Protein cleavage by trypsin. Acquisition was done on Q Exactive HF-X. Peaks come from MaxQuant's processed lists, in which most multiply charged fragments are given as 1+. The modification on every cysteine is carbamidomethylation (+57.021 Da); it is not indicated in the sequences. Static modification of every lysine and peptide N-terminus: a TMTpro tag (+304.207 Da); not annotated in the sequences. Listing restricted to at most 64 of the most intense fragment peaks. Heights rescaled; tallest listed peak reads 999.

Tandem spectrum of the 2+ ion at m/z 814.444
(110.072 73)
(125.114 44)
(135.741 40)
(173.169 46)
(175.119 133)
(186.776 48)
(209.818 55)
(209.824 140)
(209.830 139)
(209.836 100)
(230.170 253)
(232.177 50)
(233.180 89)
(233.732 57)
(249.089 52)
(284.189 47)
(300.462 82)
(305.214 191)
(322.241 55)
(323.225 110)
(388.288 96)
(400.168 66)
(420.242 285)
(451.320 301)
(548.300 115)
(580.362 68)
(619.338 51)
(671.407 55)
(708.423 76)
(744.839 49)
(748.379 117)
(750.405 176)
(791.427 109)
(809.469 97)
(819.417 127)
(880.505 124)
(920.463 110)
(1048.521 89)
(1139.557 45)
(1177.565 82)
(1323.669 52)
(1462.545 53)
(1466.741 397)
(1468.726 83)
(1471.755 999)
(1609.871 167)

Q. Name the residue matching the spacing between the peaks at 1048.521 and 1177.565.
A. gap=129.044; residue=glutamate (E); residue mass=129.043

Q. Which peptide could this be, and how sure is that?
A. DQAEATQEK - 99%

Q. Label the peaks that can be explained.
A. 305.214 whole tag, 420.242 b1, 451.320 y1, 548.300 b2, 580.362 y2, 619.338 b3, 708.423 y3, 748.379 b4, 791.427 a5, 809.469 y4, 819.417 b5, 880.505 y5, 920.463 b6, 1048.521 b7, 1177.565 b8

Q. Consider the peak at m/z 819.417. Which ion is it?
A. The peak at m/z 819.417 belongs to b5, i.e. the first 5 residues (DQAEA), charge 1+.

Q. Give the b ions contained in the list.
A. b1, b2, b3, b4, b5, b6, b7 and b8.